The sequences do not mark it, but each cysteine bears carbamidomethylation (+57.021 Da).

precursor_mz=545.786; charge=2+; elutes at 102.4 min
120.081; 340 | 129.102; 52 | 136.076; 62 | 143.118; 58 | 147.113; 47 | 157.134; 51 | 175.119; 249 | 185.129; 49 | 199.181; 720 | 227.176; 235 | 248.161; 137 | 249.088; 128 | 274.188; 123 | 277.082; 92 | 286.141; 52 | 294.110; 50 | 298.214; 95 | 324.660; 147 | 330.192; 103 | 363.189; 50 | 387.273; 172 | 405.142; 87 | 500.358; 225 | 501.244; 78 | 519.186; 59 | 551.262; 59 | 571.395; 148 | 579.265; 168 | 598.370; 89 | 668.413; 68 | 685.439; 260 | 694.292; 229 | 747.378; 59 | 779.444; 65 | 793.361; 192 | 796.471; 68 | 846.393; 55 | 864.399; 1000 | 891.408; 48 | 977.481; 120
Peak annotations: y1-H2O (129.10), y1 (147.11), int IA-CO (157.13), int IA (185.13), a2 (199.18), b2 (227.18), y2 (248.16), int AVD (286.14), b3 (298.21), y3 (363.19), y5 (579.27), y6 (694.29), y7 (793.36), y8-H2O (846.39), y8 (864.40), y9 (977.48)
Peptide matches:
1. IIAVDTDDTK (confidence 0.99)
Molecular formula: C46H79N11O19
Calculated monoisotopic mass: 1089.5554 Da
Intensity explained: 53%
Cleavages seen: 8 of 9
Protein: S-nitrosomycothiol reductase MscR (mscR, O53533)
Residues: 207-216
Protein's organism: Mycobacterium tuberculosis
Residues the ladder does not order: T6-D7

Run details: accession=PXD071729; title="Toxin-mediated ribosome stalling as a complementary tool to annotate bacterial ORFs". Sample source (organism): Mycobacterium tuberculosis H37Rv. Digested with trypsin. The spectra were recorded on Orbitrap Eclipse.